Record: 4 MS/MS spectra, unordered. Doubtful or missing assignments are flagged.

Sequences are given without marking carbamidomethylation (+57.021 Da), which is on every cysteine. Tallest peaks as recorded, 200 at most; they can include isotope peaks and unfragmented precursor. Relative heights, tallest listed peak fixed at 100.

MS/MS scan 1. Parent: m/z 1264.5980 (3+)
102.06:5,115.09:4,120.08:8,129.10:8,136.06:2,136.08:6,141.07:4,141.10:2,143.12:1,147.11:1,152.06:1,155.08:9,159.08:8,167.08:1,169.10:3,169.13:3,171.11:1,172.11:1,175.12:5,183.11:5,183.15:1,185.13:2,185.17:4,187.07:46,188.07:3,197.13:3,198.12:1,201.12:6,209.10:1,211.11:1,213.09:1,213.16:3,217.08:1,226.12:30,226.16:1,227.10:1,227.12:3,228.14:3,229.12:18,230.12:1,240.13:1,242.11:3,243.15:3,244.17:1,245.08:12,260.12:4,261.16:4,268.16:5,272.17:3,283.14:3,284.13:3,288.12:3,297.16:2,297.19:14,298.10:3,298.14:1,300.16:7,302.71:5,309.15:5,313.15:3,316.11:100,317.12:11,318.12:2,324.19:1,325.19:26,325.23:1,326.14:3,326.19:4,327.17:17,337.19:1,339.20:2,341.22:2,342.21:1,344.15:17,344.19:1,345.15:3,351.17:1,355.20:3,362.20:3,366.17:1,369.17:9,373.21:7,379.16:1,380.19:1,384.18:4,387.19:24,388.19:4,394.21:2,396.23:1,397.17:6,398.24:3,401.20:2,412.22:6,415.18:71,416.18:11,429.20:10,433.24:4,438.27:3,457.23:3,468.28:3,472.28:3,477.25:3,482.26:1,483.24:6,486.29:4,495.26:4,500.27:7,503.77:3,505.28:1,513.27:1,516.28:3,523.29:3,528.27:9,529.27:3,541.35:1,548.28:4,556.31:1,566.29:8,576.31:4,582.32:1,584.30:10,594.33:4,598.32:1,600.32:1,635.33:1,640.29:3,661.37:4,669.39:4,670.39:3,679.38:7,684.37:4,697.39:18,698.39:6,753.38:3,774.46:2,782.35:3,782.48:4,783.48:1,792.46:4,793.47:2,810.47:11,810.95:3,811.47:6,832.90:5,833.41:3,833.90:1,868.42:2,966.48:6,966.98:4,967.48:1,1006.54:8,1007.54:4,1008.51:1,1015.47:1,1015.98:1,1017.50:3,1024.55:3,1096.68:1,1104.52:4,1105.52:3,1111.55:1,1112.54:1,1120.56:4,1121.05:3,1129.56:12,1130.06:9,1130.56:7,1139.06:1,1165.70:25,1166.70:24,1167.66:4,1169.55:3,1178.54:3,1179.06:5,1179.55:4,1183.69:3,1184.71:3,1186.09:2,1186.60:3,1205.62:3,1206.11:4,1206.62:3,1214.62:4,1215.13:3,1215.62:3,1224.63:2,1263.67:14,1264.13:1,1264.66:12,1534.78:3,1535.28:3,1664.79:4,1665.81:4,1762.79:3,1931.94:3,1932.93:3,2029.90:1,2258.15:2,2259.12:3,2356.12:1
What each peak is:
* 147.11 = y1
* 261.16 = y2
* 362.20 = y3
* 433.24 = y4
* 782.35 = y7
* 187.07 = b2
* 316.11 = b3
* 415.18 = b4
* 528.27 = b5
* 753.38 = b8
* 129.10 = y1-H2O
* 243.15 = y2-H2O
* 344.19 = y3-H2O
* 516.28 = y5-H3PO4
* 684.37 = y7-H3PO4
* 1024.55 = y10-H3PO4
* 1104.52 = y10-H2O
* 1762.79 = y16-H3PO4
* 1015.47 = y19-H3PO4++
* 1178.54 = y22-H3PO4++
* 298.10 = b3-H2O
* 397.17 = b4-H2O
* 159.08 = a2
* 288.12 = a3
* 387.19 = a4
* 500.27 = a5
* 226.12 = internal-PGA
* 228.14 = internal-GAV
* 242.11 = internal-STA-H2O
* 260.12 = internal-STA
* 268.16 = internal-IPG
* 298.14 = internal-APE
* 309.15 = internal-PQT-H2O
* 325.19 = internal-PGAV
* 326.14 = internal-DEV-H2O
* 327.17 = internal-PQT
* 339.20 = internal-LPQ
* 344.15 = internal-DEV
* 373.21 = internal-STAL
* 457.23 = internal-DEVI
* 513.27 = internal-PGAVST
* 594.33 = internal-PQTPVA
* 102.06 = immonium E
* 188.07 = b2 isotope
* 227.12 = internal-PGA isotope
* 317.12 = b3 isotope
* 318.12 = b3 2nd isotope
* 326.19 = internal-PGAV isotope
* 345.15 = internal-DEV isotope
* 388.19 = a4 isotope
* 416.18 = b4 isotope
* 529.27 = b5 isotope
* 1015.98 = y19-H3PO4++ isotope
* 1105.52 = y10-H2O isotope
Suggested sequence: ADEVIPGAVSTALLPQTPVAPESES[Phospho]EPSRPAT[Phospho]ATNK selected as M+1 - 30%; alternatively ADEVIPGAVSTALLPQTPVAPES[Phospho]ESEPSRPAT[Phospho]ATNK selected as M+1 - 20%; alternatively ADEVIPGAVSTALLPQT[Phospho]PVAPESESEPSRPAT[Phospho]ATNK selected as M+1 - 10%; alternatively ADEVIPGAVSTALLPQTPVAPESESEPS[Phospho]RPAT[Phospho]ATNK selected as M+1 - 5%; alternatively something else - 35%
Same sequence; the site is what is uncertain.

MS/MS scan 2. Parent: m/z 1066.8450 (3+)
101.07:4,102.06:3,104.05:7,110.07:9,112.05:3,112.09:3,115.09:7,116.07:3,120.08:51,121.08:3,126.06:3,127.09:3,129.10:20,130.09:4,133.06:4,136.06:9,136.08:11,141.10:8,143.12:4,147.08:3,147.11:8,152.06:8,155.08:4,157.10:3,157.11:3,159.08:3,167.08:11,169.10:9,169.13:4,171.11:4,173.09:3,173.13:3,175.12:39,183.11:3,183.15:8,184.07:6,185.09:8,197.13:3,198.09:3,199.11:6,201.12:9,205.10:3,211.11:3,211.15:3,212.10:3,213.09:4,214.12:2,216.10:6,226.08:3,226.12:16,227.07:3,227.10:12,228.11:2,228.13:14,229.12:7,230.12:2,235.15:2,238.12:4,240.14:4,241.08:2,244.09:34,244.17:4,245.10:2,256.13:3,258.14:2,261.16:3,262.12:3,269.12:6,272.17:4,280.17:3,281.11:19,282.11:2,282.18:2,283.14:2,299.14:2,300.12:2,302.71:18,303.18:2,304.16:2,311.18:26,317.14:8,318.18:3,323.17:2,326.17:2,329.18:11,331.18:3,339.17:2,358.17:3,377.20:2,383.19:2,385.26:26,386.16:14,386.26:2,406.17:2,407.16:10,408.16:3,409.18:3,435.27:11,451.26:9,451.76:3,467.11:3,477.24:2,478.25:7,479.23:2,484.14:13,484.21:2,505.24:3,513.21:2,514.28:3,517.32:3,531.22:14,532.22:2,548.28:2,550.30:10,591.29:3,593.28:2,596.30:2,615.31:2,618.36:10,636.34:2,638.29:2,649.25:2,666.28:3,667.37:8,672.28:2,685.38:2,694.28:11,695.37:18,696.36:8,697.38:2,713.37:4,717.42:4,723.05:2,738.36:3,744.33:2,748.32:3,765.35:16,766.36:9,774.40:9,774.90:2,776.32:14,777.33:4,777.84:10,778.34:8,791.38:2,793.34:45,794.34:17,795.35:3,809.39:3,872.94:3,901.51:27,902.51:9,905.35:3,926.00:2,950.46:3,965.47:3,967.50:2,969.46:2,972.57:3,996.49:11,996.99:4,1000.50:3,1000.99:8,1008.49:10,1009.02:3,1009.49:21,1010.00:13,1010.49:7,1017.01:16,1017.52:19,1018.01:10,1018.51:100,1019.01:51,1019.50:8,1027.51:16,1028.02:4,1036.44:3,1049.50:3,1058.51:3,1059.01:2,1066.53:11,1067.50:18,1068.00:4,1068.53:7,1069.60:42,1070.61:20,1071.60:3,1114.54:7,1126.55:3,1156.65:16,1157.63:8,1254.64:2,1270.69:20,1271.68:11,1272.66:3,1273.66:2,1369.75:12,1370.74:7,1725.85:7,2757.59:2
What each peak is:
* 175.12 = y1
* 303.18 = y2
* 517.32 = y4
* 618.36 = y5
* 717.42 = y6
* 901.51 = y8
* 451.26 = y8++
* 972.57 = y9
* 1069.60 = y10
* 1156.65 = y11
* 1270.69 = y12
* 1369.75 = y13
* 685.38 = y13++
* 317.14 = b2
* 484.14 = b3
* 694.28 = b5
* 793.34 = b6
* 157.11 = y1-H2O
* 299.14 = b2-H2O
* 300.12 = b2-NH3
* 386.16 = b3-H3PO4
* 467.11 = b3-NH3
* 596.30 = b5-H3PO4
* 695.37 = b6-H3PO4
* 776.32 = b6-NH3
* 666.28 = a5
* 765.35 = a6
* 212.10 = internal-PGG
* 238.12 = internal-SPA-H2O
* 256.13 = internal-SPA
* 262.12 = internal-GGF
* 269.12 = internal-PGGG
* 101.07 = immonium Q
* 104.05 = immonium M
* 112.09 = immonium R-NH3
* 120.08 = immonium F
* 121.08 = immonium F isotope
* 451.76 = y8++ isotope
* 777.33 = b6-NH3 isotope
* 794.34 = b6 isotope
* 795.35 = b6 2nd isotope
* 902.51 = y8 isotope
* 1070.61 = y10 isotope
* 1071.60 = y10 2nd isotope
* 1271.68 = y12 isotope
* 1370.74 = y13 isotope
Suggested sequence: CRS[Phospho]PIVPGGGFDGTM[Oxidation]SIVNSPAPSVTTLQR selected as M+1 - 75%; alternatively CRS[Phospho]PIVP[Oxidation]GGGFDGTMSIVNSPAPSVTTLQR selected as M+1 - 15%
Same sequence; the site is what is uncertain.

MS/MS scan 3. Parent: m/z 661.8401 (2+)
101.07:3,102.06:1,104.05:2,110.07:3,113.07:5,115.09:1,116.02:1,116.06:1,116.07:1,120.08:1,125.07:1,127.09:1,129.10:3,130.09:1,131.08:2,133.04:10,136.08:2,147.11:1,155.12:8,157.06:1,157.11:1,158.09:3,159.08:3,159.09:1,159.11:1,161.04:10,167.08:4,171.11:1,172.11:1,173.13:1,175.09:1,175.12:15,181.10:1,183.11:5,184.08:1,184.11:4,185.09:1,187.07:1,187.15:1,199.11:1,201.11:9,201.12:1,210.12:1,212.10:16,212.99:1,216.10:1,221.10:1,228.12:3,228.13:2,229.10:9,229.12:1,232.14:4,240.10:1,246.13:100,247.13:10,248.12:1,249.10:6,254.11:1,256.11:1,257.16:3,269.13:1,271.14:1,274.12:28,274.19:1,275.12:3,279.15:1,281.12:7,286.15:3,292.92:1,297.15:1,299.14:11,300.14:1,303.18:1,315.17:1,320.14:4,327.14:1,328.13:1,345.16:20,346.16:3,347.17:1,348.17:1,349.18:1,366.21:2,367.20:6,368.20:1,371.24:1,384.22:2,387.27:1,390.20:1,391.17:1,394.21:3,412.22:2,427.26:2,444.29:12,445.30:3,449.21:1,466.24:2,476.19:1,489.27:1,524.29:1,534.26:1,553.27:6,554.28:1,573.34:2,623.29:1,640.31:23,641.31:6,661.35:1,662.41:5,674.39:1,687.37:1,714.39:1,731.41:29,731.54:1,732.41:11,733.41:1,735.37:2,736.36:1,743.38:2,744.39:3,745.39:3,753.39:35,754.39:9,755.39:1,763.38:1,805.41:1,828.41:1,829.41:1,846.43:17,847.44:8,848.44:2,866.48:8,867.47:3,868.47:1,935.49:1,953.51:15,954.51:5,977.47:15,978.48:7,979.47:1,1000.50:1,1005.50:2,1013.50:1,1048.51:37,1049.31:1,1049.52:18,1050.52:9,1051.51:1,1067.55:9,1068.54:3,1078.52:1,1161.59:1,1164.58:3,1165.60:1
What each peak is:
* 303.18 = y2
* 466.24 = y3
* 553.27 = y4
* 640.31 = y5
* 753.39 = y6
* 866.48 = y7
* 953.51 = y8
* 1067.55 = y9
* 159.08 = b2
* 172.11 = y1-NH3
* 286.15 = y2-NH3
* 449.21 = y3-NH3
* 735.37 = y6-H2O
* 736.36 = y6-NH3
* 935.49 = y8-H2O
* 131.08 = a2
* 228.13 = a3
* 281.12 = internal-PNS-H2O
* 299.14 = internal-PNS
* 412.22 = internal-PNSI
* 136.08 = immonium Y
* 300.14 = internal-PNS isotope
* 554.28 = y4 isotope
* 641.31 = y5 isotope
* 754.39 = y6 isotope
* 954.51 = y8 isotope
* 1068.54 = y9 isotope
Suggested sequence: GTPNSILSSYNR[Methyl] - 50%; alternatively something else - 50%

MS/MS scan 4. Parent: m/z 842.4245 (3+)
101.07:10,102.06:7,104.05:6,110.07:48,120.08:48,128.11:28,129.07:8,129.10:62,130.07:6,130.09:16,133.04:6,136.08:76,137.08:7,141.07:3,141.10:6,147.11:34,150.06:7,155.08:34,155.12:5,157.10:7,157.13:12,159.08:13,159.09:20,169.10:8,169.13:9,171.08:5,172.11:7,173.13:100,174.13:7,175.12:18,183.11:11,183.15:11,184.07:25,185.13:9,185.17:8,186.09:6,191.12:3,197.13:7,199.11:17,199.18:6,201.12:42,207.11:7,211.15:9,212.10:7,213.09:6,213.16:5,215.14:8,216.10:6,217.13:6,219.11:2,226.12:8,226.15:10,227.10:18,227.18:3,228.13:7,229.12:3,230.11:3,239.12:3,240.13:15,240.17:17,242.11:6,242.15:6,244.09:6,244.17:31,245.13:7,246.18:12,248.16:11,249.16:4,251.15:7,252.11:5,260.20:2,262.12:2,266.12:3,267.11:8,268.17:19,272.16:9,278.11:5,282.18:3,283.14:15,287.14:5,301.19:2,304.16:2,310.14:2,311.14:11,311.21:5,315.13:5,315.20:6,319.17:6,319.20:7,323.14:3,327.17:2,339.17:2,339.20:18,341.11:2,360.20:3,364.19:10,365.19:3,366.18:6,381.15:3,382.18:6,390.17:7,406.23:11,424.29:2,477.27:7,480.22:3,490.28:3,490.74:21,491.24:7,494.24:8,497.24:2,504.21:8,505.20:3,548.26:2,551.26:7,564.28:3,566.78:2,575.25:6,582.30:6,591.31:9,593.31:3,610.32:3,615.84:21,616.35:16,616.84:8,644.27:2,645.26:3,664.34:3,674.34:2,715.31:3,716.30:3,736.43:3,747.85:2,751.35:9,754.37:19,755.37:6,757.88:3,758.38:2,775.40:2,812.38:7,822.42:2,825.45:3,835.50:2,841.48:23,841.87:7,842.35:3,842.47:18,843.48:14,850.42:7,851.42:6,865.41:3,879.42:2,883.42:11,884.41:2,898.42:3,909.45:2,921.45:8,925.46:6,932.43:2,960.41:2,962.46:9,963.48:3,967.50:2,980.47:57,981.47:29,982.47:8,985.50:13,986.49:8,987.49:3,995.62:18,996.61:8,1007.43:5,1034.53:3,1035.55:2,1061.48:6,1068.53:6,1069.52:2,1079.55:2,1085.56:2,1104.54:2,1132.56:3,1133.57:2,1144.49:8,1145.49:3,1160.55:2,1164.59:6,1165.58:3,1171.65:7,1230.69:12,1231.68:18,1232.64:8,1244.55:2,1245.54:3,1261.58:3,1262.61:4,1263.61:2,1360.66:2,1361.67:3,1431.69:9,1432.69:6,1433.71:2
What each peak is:
* 147.11 = y1
* 248.16 = y2
* 319.20 = y3
* 406.23 = y4
* 477.27 = y5
* 591.31 = y6
* 754.37 = y7
* 883.42 = y8
* 980.47 = y9
* 490.74 = y9++
* 1164.59 = y11
* 822.42 = y15++
* 201.12 = b2
* 364.19 = b3
* 582.30 = b5
* 1132.56 = b9
* 566.78 = b9++
* 1360.66 = b11
* 1431.69 = b12
* 967.50 = b16++
* 129.10 = y1-H2O
* 130.09 = y1-NH3
* 301.19 = y3-H2O
* 865.41 = y8-H2O
* 962.46 = y9-H2O
* 963.48 = y17-NH3++
* 183.11 = b2-H2O
* 564.28 = b5-H2O
* 173.13 = a2
* 141.07 = internal-AS-H2O
* 157.13 = internal-AI-CO
* 159.08 = internal-AS
* 183.15 = internal-IP-CO
* 185.13 = internal-AI
* 186.09 = internal-NA
* 191.12 = internal-FA-CO
* 199.11 = internal-PE-CO
* 211.15 = internal-IP
* 212.10 = internal-ASA-H2O
* 219.11 = internal-FA
* 227.10 = internal-PE
* 228.13 = internal-LN
* 229.12 = internal-EV
* 230.11 = internal-ASA
* 239.12 = internal-HE-CO
* 252.11 = internal-NH
* 267.11 = internal-HE
* 278.11 = internal-YN
* 282.18 = internal-AIP
* 283.14 = internal-YF-CO
* 311.14 = internal-YF
* 366.18 = internal-HEV
* 381.15 = internal-NHE
* 382.18 = internal-YFA
* 390.17 = internal-PEY
* 480.22 = internal-NHEV
* 494.24 = internal-LNHE
* 504.21 = internal-PEYN
* 575.25 = internal-PEYNA
* 102.06 = immonium E
* 110.07 = immonium H
* 120.08 = immonium F
* 136.08 = immonium Y
* 159.09 = immonium W
* 137.08 = immonium Y isotope
* 174.13 = a2 isotope
* 365.19 = b3 isotope
* 491.24 = y9++ isotope
* 755.37 = y7 isotope
* 981.47 = y9 isotope
* 1133.57 = b9 isotope
* 1361.67 = b11 isotope
* 1432.69 = b12 isotope
Suggested sequence: SIYFAWLNHEVAIPEYNASATK selected as M+1 - 98%

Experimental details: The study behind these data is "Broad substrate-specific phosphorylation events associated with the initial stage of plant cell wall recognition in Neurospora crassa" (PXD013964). Sample organism: Neurospora crassa. The protease here was trypsin. The peptides were measured on Q Exactive.